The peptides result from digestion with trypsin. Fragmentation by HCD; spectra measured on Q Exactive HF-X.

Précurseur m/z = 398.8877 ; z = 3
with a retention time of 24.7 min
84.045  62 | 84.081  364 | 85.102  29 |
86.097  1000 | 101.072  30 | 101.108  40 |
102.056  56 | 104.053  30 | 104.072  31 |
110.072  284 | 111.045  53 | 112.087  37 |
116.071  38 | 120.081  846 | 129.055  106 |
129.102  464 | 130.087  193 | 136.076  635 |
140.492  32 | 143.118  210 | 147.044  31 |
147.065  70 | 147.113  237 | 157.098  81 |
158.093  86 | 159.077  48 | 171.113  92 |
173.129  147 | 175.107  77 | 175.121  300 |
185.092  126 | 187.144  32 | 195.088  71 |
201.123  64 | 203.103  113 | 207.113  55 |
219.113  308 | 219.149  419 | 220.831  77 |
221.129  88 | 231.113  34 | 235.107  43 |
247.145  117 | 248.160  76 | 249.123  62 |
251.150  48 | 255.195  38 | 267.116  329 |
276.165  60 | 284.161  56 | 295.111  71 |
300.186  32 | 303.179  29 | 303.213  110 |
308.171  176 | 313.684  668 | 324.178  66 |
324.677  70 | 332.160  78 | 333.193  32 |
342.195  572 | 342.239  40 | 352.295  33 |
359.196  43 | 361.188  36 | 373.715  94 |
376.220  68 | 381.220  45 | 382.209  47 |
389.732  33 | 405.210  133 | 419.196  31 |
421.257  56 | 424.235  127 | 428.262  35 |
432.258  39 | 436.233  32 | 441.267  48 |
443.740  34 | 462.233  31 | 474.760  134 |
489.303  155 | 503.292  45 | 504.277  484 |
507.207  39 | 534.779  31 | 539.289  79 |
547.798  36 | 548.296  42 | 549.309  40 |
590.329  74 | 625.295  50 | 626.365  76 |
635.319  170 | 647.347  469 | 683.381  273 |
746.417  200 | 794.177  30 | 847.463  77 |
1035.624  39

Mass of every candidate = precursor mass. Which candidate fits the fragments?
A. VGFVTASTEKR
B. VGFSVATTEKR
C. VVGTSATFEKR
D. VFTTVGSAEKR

Chosen: D (VFTTVGSAEKR). Matched b and y ions stand at 6 for A, 5 for B, 4 for C and 14 for D.

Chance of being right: 99%
Peak labels: 84.045 [immonium E-H2O] | 84.081 [immonium K-NH3] | 101.108 [immonium K] | 102.056 [immonium E] | 112.087 [immonium R-NH3] | 120.081 [immonium F] | 158.093 [y1-NH3+] | 175.121 [y1+] | 219.149 [a2+] | 247.145 [b2+] | 303.213 [y2+] | 324.178 [y6++] | 359.196 [TTVG internal] | 373.715 [y7++] | 424.235 [y8++] | 432.258 [y3+] | 474.760 [y9++] | 503.292 [y4+] | 539.289 [y10-H2O++] | 548.296 [y10++] | 590.329 [y5+] | 647.347 [y6+] | 746.417 [y7+] | 847.463 [y8+]